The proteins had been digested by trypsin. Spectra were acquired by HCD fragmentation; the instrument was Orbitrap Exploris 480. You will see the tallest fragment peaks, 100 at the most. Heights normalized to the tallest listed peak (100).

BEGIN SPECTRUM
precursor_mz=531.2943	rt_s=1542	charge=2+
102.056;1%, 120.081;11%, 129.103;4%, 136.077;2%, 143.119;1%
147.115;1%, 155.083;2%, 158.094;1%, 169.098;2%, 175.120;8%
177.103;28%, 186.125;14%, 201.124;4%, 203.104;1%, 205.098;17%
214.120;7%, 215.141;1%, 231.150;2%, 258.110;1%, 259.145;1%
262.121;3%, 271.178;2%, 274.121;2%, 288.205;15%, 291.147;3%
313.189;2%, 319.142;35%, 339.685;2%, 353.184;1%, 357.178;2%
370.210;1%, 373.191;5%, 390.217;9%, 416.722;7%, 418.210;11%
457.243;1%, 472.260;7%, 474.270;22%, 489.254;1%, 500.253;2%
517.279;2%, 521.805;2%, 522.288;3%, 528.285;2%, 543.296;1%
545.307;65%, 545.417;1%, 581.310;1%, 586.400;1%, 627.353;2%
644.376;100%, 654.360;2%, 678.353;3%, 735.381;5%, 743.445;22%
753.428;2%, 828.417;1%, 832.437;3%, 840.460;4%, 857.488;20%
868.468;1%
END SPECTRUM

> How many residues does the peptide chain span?
Its length is 10 residues.

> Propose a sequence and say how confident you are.
GFNVVAGEIR (very strong, 99%)

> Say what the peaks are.
644.376 (y6), 545.307 (y5), 319.142 (b3), 177.103 (a2), 743.445 (y7), 474.270 (y4), 857.488 (y8), 205.098 (b2), 288.205 (y2), 186.125 (int. NV-CO), 120.081 (immonium F), 418.210 (b4), 390.217 (a4), 175.120 (y1), 214.120 (int. NV), 840.460 (y8-NH3), 291.147 (a3), 262.121 (int. FN), 522.288 (precursor-H2O++), 271.178 (y2-NH3), 313.189 (int. NVV), 500.253 (b5-NH3), 528.285 (y5-NH3), 627.353 (y6-NH3), 517.279 (b5), 357.178 (int. VAGE), 457.243 (y4-NH3), 258.110 (int. AGE), 102.056 (immonium E), 158.094 (y1-NH3)

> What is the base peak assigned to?
The ion y6 gives the peak at m/z 644.376; it corresponds to the last 6 residues (VAGEIR), charge 1+.

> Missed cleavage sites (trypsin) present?
None were missed.

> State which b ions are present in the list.
b2, b3, b4 and b5.

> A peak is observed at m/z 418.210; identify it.
Peak m/z 418.210 -> b4: the first 4 residues (GFNV), charge 1+.